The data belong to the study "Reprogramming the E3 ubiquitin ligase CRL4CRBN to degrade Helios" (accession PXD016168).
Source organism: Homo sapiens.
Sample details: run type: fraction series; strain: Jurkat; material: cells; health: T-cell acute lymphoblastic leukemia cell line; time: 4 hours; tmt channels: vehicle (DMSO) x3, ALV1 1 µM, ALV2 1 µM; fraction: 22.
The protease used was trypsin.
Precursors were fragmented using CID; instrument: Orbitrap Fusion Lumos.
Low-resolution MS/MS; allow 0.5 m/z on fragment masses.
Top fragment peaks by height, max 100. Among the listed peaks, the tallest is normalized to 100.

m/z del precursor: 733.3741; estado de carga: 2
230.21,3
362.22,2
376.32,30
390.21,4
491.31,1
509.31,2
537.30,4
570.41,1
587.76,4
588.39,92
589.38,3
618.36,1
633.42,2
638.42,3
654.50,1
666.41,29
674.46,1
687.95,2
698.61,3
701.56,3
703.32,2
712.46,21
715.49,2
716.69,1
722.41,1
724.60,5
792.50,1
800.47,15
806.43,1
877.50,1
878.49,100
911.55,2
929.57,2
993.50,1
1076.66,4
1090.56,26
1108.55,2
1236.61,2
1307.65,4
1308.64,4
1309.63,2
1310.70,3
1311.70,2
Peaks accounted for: y1 = 376.32, y3 = 588.39, y5 = 800.47, y6 = 929.57, y7 = 1076.66, b1 = 390.21, b2 = 537.30, b3 = 666.41, b5 = 878.49, b7 = 1090.56, y3-H2O = 570.41, y6-H2O = 911.55, a1 = 362.22, a2 = 509.31, a3 = 638.42, precursor-H2O^2 = 724.60, y3+i = 589.38
ID: [TMT6plex]-C[Carbamidomethyl]FEPDPDK[TMT6plex], 99%
Elemental formula: C59[13C]8H102N12[15N]2O20S
Calculated monoisotopic mass: 1464.7325 Da
Error: +0.8 ppm
Explained intensity: 81%
From protein: Mitogen-activated protein kinase kinase kinase 5 (MAP3K5, Q99683)
Measured neutral mass: 1464.734 Da
Stretches of unproven order: P4-D5, P6-D7